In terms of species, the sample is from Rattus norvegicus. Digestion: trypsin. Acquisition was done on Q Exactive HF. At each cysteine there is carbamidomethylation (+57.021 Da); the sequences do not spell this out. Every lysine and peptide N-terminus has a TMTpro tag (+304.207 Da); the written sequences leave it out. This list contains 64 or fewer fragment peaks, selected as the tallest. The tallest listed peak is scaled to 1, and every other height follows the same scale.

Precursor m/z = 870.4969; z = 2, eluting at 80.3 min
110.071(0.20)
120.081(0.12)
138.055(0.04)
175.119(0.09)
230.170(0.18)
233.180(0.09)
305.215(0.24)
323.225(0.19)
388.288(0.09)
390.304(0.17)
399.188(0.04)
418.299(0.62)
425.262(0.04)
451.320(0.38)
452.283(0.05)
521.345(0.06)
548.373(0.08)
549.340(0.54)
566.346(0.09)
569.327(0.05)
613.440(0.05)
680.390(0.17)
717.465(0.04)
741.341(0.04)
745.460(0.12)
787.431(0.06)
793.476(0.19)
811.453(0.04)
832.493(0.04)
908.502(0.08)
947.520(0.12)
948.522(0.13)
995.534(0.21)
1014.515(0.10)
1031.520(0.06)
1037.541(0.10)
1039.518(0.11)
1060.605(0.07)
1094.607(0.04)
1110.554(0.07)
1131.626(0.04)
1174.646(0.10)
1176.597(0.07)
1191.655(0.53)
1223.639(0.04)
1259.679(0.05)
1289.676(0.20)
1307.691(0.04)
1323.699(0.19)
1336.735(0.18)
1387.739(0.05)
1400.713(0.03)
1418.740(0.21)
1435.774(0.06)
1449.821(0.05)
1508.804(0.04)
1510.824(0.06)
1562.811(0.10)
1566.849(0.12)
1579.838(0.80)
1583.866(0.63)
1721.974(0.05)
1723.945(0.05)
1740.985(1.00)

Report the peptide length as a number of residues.
Length: 10 residues.

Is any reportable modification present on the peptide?
No, none.

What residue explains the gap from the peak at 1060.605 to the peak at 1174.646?
Gap 114.041: asparagine (N), residue mass 114.043.

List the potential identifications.
LMPVSDINDK
Reliability: confident

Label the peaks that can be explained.
451.320: y1, 566.346: y2, 680.390: y3, 793.476: y4, 908.502: y5, 995.534: y6, 1094.607: y7, 1191.655: y8, 418.299: b1, 549.340: b2, 745.460: b4, 832.493: b5, 947.520: b6, 1060.605: b7, 1174.646: b8, 1289.676: b9, 390.304: a1, 521.345: a2, 717.465: a4, 399.188: internal-PVSD, 305.215: tag ion, 948.522: b6 isotope